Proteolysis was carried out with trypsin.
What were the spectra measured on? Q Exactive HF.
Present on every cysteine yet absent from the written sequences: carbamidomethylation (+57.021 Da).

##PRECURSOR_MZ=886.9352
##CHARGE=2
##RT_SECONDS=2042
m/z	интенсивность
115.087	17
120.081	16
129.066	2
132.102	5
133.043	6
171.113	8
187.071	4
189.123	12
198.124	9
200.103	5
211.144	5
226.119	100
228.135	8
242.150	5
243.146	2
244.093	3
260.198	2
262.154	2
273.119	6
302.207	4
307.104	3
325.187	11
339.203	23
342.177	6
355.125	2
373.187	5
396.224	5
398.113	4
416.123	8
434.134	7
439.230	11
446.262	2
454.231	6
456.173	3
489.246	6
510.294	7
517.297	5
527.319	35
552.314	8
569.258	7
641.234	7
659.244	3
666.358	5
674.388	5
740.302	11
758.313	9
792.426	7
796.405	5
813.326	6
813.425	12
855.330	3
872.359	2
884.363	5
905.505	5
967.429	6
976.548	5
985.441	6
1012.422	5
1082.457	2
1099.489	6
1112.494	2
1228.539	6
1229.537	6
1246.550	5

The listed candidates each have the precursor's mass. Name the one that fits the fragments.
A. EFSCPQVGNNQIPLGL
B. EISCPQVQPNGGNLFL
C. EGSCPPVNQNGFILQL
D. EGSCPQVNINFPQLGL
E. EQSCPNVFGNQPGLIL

EGSCPQVNINFPQLGL, choice D. How many b and y ions does each candidate match? 3 for A, 1 for B, 3 for C, 13 for D and 1 for E.

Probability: 99%
Matched peaks: 527.319 -> y5, 339.203 -> internal PQL, 120.081 -> Imm-F, 189.123 -> y2, 325.187 -> internal PQV, 740.302 -> b7-H2O, 439.230 -> internal PQVN, 758.313 -> b7, 552.314 -> internal PQVNI, 416.123 -> b4-H2O, 171.113 -> y2-H2O, 434.134 -> b4, 641.234 -> b6-H2O, 510.294 -> y5-NH3, 133.043 -> Imm-C(cam), 1229.537 -> b11-NH3, 1228.539 -> b11-H2O, 342.177 -> internal QVN, 489.246 -> internal NINF, 1099.489 -> b10, 967.429 -> b9-H2O, 985.441 -> b9, 373.187 -> internal FPQ, 674.388 -> y6, 1246.550 -> b11, 132.102 -> y1, 396.224 -> internal PQLG, 666.358 -> internal PQVNIN, 187.071 -> b2, 302.207 -> y3, 659.244 -> b6, 855.330 -> b8-NH3, 1082.457 -> b10-NH3, 872.359 -> b8